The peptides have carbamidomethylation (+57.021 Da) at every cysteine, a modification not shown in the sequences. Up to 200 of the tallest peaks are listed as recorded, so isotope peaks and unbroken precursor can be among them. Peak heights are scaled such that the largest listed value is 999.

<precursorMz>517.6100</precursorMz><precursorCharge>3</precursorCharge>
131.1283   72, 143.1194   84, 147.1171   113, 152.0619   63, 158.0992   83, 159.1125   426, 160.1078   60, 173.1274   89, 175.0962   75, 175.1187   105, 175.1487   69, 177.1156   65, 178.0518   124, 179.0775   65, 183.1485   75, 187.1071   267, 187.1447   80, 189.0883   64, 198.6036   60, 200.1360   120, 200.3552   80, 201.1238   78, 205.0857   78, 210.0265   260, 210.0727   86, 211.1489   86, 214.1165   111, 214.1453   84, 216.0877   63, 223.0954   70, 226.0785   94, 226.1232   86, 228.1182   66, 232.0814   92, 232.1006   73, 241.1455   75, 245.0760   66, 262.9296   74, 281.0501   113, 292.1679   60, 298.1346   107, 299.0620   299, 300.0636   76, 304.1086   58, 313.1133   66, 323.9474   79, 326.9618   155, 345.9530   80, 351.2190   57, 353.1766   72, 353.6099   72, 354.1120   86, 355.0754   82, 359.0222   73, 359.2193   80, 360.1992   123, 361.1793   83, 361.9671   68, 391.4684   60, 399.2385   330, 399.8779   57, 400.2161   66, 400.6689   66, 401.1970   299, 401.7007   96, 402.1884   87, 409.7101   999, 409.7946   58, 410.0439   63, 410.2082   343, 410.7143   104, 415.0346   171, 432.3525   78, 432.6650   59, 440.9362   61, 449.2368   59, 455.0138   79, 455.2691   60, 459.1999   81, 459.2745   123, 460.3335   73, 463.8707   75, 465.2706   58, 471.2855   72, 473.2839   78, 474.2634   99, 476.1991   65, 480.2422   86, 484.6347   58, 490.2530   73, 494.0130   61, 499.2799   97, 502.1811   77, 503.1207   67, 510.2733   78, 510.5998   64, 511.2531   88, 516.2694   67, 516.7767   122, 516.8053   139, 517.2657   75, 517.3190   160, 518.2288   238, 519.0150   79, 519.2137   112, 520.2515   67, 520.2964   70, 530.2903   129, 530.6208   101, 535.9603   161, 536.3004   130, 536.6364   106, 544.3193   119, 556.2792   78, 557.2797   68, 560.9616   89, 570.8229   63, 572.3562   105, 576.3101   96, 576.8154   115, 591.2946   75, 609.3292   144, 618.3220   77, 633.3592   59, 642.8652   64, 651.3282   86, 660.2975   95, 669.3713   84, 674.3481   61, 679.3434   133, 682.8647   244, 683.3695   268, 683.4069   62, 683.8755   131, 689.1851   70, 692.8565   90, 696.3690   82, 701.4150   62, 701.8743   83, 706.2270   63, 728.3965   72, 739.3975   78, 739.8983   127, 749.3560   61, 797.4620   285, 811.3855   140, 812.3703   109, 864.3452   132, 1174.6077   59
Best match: SVVNGREISVTFSR, probability 90%
Calculated mass: 1549.8213 Da
Matched intensity: 14%
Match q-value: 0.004
From protein: Uncharacterized protein (CHLRE_13g586916v5, A8HUN2)
Protein's organism: Chlamydomonas reinhardtii
Order not shown by the fragments: S1-V2, V3-N4, G5-I8, T11-S13
Marked peaks:
ion	m/z
y1 +R	175.1187
y4 +TFS	510.2733
y5 +V	609.3292
y6 +S	696.3690
y10^2+	576.3101
y12^2+ +VN	682.8647
b2 +SV	187.1071
b4 +VN	400.2161
y6-NH3	679.3434
y12-NH3^2+	674.3481
a2	159.1125
y10^2+ isotope	576.8154
y12^2+ isotope	683.3695
y12^2+ 2nd isotope	683.8755

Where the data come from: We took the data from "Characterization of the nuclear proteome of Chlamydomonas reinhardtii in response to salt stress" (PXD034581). The sample analysed here came from Chlamydomonas reinhardtii. Conditions of this sample: strain: CC-503 cw92 mt+; material: cells; extract: nuclear proteins; medium: TAP medium; time: 24 h. The protease used was trypsin. Recorded on maXis.